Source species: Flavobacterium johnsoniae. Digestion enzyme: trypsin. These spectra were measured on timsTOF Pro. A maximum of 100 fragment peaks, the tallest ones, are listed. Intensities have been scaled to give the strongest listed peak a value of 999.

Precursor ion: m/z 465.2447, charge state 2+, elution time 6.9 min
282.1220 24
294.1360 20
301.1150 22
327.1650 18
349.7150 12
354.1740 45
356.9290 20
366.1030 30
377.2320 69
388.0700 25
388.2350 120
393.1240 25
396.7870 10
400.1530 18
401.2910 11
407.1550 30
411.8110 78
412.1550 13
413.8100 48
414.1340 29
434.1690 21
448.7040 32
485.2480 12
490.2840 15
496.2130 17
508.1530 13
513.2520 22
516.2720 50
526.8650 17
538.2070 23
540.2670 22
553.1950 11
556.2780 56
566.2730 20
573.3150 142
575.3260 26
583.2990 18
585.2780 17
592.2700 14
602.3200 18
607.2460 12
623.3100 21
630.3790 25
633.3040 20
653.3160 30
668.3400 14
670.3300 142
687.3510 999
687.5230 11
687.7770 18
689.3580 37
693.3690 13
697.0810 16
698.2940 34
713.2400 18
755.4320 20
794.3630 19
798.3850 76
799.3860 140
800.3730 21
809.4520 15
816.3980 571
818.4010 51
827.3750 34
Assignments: 301.1150 (internal ENG); 388.2350 (y(3)); 556.2780 (y(5)-NH3); 573.3150 (y(5)); 670.3300 (y(6)-NH3); 687.3510 (y(6)); 798.3850 (y(7)-H2O); 816.3980 (y(7))
Proposed peptide: IENGQNVR (confidence 0.98)
Theoretical neutral mass: 928.4726 Da | Share of listed intensity explained: 59% | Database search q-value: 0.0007